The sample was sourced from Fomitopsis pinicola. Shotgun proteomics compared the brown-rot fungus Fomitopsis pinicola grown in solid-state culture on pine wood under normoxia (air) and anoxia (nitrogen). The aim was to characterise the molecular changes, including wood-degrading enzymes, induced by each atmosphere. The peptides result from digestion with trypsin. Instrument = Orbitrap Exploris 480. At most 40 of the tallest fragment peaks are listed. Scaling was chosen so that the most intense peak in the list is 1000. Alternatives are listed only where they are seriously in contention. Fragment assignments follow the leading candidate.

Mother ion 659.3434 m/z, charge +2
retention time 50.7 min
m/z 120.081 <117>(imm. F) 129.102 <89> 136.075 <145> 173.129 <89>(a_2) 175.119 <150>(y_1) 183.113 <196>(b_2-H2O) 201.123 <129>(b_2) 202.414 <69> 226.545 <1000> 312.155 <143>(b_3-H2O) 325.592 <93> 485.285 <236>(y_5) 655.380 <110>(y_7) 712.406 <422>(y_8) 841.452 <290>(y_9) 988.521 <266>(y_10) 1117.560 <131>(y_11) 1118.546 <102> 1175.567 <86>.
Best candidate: VTEFEGGLPGGVR
Chance of being right: 0.99
Mods: none
Elemental formula: C58H92N16O19
Calculated monoisotopic mass: 1316.6725 Da
Precursor error: -0.2 ppm
Share of listed intensity explained: 59%
Backbone bonds with an ion: 7 of 12
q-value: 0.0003
Measured neutral mass: 1316.672 Da
Order not shown by the fragments: V1-T2, G7-L8, P9-V12